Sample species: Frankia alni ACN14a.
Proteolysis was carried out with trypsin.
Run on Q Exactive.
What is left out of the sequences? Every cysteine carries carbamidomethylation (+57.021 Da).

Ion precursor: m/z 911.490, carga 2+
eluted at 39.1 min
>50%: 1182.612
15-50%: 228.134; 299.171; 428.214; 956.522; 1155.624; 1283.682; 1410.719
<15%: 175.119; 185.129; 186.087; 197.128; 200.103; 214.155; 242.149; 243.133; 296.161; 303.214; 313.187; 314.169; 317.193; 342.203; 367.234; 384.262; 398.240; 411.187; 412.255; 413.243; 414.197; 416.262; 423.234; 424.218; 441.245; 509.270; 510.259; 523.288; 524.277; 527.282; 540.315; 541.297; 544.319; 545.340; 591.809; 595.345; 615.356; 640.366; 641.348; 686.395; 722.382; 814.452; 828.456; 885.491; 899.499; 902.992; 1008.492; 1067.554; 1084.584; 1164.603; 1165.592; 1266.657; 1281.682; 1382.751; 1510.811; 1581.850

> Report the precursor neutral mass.
1820.965 Da, i.e. (m/z − 1.00728) × 2.

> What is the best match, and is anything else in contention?
INAIEVPEGAGPELEKR, probability 0.99

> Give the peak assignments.
175.119  y1
185.129  internal-AI
186.087  internal-NA
197.128  internal-VP
228.134  b2
243.133  internal-IE
296.161  internal-AIE-H2O
299.171  b3
303.214  y2
314.169  internal-AIE
342.203  internal-IEV
384.262  a4
412.255  b4
413.243  internal-AIEV
428.214  internal-NAIE
441.245  y8-H2O^2
523.288  b5-H2O
541.297  b5
545.340  y4
591.809  y11^2
640.366  b6
641.348  y12^2
828.456  y7
899.499  y8
956.522  y9
1067.554  y10-H2O
1164.603  y11-H2O
1165.592  y11-NH3
1182.612  y11
1281.682  y12
1410.719  y13

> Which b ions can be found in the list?
b2, b3, b4, b5 and b6.

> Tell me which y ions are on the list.
y1, y2, y4, y7, y8, y9, y11, y12 and y13.

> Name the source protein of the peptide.
ABM domain-containing protein (FRAAL1712, Q0RQ12), residues 6 to 22.